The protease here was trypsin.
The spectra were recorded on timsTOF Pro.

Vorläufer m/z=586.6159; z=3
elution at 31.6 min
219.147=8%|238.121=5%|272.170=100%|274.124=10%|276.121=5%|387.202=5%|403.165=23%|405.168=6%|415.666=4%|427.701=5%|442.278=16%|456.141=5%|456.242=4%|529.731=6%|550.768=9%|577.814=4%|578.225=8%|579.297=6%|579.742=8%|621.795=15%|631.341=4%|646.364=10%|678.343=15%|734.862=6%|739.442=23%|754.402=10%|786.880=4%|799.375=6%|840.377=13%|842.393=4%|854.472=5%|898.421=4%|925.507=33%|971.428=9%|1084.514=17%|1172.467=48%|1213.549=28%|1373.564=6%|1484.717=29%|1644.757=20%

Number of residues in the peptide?
The peptide has 15 residues.

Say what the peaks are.
y2 +PR (272.170), y3 +D (387.202), y8 (898.421), y11^2 +MGR (621.795), y12^2 +L (678.343), y13 +E (1484.717), y14 +C[Carbamidomethyl] (1644.757), b2 +LC[Carbamidomethyl] (274.124), b3 +E (403.165), b7-18 (842.393)

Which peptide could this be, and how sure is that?
LC[Carbamidomethyl]ELMGRPDLADDPR (99%)

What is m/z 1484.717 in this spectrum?
The signal at m/z 1484.717 corresponds to y13, namely the last 13 residues (ELMGRPDLADDPR), charge 1+.

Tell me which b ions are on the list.
b2 and b3.

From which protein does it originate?
CoA-transferase family III protein (CCNA_03677, A0A0H3CE04), residues 264 to 278.